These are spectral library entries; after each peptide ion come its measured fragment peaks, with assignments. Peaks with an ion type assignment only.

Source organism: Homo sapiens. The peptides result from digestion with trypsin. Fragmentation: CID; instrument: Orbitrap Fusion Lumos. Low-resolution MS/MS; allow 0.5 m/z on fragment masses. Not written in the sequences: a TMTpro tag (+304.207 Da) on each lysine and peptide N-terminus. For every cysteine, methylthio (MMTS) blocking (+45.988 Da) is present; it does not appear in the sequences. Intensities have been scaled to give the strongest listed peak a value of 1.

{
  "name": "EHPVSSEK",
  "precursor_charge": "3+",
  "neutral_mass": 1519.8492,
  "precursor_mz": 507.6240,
  "data": [[286.17, 0.053, "b2^2"], [334.68, 0.121, "b3^2 or y3^2"], [384.24, 0.849, "b4^2"], [427.86, 0.244, "b5^2"], [451.30, 0.330, "y1"], [452.20, 0.052, "y1 isotope"], [462.19, 0.061, "b6-18^2"], [475.82, 0.774, "y6^2"], [501.62, 0.326, "prec-18^3"], [526.76, 0.099, "b7-18^2"], [571.34, 0.690, "b2"], [572.28, 0.120, "b2 isotope"], [580.40, 0.151, "y2"], [667.36, 0.205, "y3"], [754.42, 1.000, "y4"], [755.46, 0.188, "y4 isotope"], [853.45, 0.145, "y5"]]
}
How sure: 99%